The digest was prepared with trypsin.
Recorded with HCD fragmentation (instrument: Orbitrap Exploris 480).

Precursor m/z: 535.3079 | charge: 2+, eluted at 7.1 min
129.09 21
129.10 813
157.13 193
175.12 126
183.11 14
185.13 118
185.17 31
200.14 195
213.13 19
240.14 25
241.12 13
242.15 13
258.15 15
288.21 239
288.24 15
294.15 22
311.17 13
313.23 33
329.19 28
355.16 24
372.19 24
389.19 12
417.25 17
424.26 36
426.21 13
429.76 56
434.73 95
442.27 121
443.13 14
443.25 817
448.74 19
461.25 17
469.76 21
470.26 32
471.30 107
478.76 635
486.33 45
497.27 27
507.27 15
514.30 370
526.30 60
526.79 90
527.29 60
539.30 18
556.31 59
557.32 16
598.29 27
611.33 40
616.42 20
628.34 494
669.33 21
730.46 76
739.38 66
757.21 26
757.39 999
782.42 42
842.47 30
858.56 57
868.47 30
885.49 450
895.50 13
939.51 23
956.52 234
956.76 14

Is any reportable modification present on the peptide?
Nope.

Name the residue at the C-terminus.
R (arginine).

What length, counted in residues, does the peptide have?
9 residues in total.

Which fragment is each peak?
y1 175.12; y2 288.21; y3 417.25; y4 514.30; y5 628.34; y6 757.39; y7 885.49; y7^2 443.25; y8 956.52; y8^2 478.76; b2 185.13; b3 313.23; b4 442.27; b5 556.31; b8 895.50; y4-NH3 497.27; y6-H2O 739.38; y7-NH3^2 434.73; y8-H2O^2 469.76; b4-H2O 424.26; b4-NH3^2 213.13; a2 157.13; parent-H2O^2 526.30; parent-NH3^2 526.79; int. AK 200.14; int. KE-H2O 240.14; int. KE 258.15

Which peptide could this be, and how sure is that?
  IAKENPELR (confidence 99%)

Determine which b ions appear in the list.
b2, b3, b4, b5 and b8.

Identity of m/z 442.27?
m/z 442.27 = b4; the first 4 residues (IAKE), charge 1+.

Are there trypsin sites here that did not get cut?
After K3; 1 in total.

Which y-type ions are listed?
y1, y2, y3, y4, y5, y6, y7 and y8.